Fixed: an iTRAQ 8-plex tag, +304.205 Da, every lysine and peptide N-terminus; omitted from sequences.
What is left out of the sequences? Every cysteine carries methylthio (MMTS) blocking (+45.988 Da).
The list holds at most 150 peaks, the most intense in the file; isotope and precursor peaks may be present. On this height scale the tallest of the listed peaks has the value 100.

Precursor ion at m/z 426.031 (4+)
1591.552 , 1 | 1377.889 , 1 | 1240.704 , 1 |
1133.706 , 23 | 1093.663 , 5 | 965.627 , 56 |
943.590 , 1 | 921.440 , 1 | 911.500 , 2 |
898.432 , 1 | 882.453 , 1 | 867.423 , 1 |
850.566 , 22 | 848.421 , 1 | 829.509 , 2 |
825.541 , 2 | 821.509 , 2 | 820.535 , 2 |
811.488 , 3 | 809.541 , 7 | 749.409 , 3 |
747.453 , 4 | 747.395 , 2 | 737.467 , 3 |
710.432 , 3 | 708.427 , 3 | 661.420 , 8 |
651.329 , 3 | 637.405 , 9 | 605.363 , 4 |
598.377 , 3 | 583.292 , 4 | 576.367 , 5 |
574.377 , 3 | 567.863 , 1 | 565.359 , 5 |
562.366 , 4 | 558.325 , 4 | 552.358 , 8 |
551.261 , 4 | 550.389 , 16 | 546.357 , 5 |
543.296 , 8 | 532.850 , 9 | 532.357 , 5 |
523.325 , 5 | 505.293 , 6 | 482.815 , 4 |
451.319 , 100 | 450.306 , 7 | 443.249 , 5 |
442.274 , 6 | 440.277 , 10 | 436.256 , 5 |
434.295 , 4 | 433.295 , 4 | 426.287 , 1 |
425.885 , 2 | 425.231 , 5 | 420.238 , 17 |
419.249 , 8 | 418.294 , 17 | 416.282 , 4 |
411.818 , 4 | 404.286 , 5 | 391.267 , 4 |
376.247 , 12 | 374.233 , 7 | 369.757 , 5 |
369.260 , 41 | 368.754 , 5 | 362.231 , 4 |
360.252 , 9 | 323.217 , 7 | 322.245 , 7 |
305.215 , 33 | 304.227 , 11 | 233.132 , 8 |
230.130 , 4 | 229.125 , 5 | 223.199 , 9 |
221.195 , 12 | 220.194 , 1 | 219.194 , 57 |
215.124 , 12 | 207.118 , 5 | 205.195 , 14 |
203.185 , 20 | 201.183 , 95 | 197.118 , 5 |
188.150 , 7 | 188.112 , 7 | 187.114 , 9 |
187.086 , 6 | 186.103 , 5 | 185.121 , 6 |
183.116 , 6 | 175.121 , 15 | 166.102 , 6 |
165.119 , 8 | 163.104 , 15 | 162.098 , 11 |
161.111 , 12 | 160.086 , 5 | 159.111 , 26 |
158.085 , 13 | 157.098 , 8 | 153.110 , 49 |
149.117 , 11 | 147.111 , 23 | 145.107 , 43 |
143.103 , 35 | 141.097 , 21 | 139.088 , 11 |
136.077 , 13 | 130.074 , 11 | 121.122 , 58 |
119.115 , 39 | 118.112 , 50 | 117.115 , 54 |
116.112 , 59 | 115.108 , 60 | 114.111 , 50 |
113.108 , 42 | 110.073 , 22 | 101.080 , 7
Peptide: KLDVSVK
Estimated confidence: 0.98
Other contenders: n/a
PTMs: only the fixed ones; Elemental formula: C56[13C]21H137N18[15N]3O20; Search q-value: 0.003; Species: Homo sapiens; Precursor neutral mass: 1700.095 Da
Labelled peaks:
113.108: reporter
114.111: reporter
115.108: reporter
116.112: reporter
117.115: reporter
118.112: reporter
119.115: reporter
121.122: reporter
305.215: whole tag
369.260: b1^2
434.295: y1-17
451.319: y1
532.850: b4^2
550.389: y2
576.367: b5^2
965.627: b3
1133.706: b5-18

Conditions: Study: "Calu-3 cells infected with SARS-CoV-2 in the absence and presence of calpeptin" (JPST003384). Organism: Homo sapiens. Recorded for this sample: strain: Calu-3; material: cells. The peptides come from proteins digested with trypsin. Which instrument? TripleTOF 5600.